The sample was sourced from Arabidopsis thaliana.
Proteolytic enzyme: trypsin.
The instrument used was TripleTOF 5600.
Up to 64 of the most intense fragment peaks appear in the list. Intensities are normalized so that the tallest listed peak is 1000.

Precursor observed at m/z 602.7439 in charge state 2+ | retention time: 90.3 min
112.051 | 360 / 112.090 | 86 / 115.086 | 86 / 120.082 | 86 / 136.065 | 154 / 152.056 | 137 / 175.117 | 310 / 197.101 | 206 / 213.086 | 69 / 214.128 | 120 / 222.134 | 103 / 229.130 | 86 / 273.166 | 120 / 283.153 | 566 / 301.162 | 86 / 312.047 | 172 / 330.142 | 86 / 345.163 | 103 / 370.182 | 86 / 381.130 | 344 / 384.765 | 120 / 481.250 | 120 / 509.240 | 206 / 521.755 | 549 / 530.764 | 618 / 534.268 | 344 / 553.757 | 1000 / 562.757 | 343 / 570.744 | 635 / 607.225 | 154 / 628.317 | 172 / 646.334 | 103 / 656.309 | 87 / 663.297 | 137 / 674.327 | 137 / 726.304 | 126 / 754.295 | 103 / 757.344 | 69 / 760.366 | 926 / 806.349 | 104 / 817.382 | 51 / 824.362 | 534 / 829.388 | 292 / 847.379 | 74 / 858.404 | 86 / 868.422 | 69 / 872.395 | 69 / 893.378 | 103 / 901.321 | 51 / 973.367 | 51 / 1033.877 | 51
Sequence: GRS[Phospho]PEFM[Oxidation]ER [very strong]
Precursor mass error: -0.9 ppm; Matched intensity: 55%; Bond coverage: 6 of 8
Annotated peaks:
y1	175.117
y6	824.362
b2	214.128
b3	381.130
b5	607.225
b6	754.295
b7	901.321
y4-CH4SO	534.268
y6-CH4SO	760.366
y6-H2O	806.349
y7-H3PO4	893.378
y7-H2O	973.367
b2-NH3	197.101
b3-H3PO4	283.153
b5-H3PO4	509.240
b6-H3PO4	656.309
precursor-H3PO4++	553.757
precursor-CH4SO++	570.744
imm. F	120.082